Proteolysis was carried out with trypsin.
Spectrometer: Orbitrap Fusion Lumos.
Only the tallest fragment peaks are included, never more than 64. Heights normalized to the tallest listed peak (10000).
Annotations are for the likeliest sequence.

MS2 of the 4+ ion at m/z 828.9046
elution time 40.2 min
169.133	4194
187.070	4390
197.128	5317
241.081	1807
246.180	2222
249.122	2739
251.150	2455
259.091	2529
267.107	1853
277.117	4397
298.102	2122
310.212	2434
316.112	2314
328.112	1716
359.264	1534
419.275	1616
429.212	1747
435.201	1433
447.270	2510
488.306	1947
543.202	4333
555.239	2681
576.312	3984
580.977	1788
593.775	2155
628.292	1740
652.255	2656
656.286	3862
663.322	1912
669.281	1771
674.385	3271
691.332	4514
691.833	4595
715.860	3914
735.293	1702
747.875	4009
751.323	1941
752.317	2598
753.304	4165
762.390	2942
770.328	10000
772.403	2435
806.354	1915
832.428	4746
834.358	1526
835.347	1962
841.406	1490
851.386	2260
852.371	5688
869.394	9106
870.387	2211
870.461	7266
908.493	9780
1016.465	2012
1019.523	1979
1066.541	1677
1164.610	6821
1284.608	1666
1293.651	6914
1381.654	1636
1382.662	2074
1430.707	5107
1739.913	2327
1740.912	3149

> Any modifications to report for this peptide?
Negative.

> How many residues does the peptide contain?
Length: 29 residues.

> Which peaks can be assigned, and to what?
246.180 y2, 359.264 y3, 488.306 y4, 674.385 y5, 908.493 y7, 1164.610 y10, 1293.651 y11, 1430.707 y12, 715.860 y12++, 772.403 y13++, 1739.913 y15, 870.461 y15++, 543.202 b5, 656.286 b6, 770.328 b7, 869.394 b8, 1016.465 b9, 1019.523 y8-NH3, 752.317 b7-H2O, 753.304 b7-NH3, 851.386 b8-H2O, 852.371 b8-NH3, 628.292 a6, 841.406 a8, 169.133 internal-PV-CO, 187.070 internal-EG, 197.128 internal-PV, 241.081 internal-EE-H2O, 249.122 internal-FE-CO, 251.150 internal-LH, 259.091 internal-EE, 267.107 internal-HE, 277.117 internal-FE, 298.102 internal-EEG-H2O, 310.212 internal-IPV, 316.112 internal-EEG, 328.112 internal-PDD, 429.212 internal-WEL, 447.270 internal-PVLH, 555.239 internal-PDDNL, 576.312 internal-PVLHE, 663.322 internal-PHWEL, 669.281 internal-PDDNLN, 762.390 internal-PHWELV, 1740.912 y15 13C

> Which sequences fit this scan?
TPDDNLNVFEEGEIPVLHEGAQPHWELVK - 0.99

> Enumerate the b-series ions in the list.
b5, b6, b7, b8 and b9.

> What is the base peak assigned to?
The annotation at m/z 770.328 is b7, which stands for the first 7 residues (TPDDNLN), charge 1+.

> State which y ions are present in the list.
y2, y3, y4, y5, y7, y10, y11, y12, y13 and y15.